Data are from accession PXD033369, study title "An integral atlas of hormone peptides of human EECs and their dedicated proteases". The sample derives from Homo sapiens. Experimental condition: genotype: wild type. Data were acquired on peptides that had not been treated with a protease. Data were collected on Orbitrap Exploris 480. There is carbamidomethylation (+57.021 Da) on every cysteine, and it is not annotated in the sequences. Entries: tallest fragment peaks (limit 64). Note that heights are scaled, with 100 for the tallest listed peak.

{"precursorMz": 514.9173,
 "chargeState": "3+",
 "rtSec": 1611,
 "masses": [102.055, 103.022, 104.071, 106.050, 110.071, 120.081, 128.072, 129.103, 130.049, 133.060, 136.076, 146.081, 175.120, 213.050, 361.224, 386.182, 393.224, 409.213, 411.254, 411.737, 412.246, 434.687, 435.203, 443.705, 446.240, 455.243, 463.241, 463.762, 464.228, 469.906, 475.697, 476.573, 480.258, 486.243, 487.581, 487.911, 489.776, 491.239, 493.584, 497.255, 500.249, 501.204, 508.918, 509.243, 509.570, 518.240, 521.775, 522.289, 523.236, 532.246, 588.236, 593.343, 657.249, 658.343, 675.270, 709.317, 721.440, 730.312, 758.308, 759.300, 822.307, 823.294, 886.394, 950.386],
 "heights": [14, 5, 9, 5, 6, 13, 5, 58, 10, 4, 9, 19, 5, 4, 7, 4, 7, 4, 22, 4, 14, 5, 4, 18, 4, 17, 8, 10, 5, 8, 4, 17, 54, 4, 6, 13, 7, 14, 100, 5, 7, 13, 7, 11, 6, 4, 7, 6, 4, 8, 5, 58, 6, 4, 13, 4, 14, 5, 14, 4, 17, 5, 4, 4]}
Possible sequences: {"DNRDSSM[+15.9949]KLSFRA": "firm"}
Mods: oxidation on M7; Chemical formula: C62H103N21O23S; Monoisotopic mass: 1541.7256 Da; Error: +2.9 ppm; Share of listed intensity explained: 52%; Cleavages seen: 9 of 12; Protein's organism: Homo sapiens; Neutral mass: 1541.730 Da; Stretches of unproven order: N2-R3, F11-A13
Ion assignments: 120.081 -> imm F; 213.050 -> b2-NH3; 361.224 -> y6^2; 386.182 -> b3; 393.224 -> y3; 475.697 -> b8^2; 476.573 -> y12^3; 480.258 -> y4; 489.776 -> y9-CH4SO^2; 493.584 -> precursor-CH4SO^3; 501.204 -> b4; 508.918 -> precursor-H2O^3; 509.243 -> precursor-NH3^3; 521.775 -> y9^2; 523.236 -> b9-H2O^2; 532.246 -> b9^2; 588.236 -> b5; 593.343 -> y5; 657.249 -> b6-H2O; 675.270 -> b6; 721.440 -> y6; 758.308 -> b7-CH4SO; 822.307 -> b7; 950.386 -> b8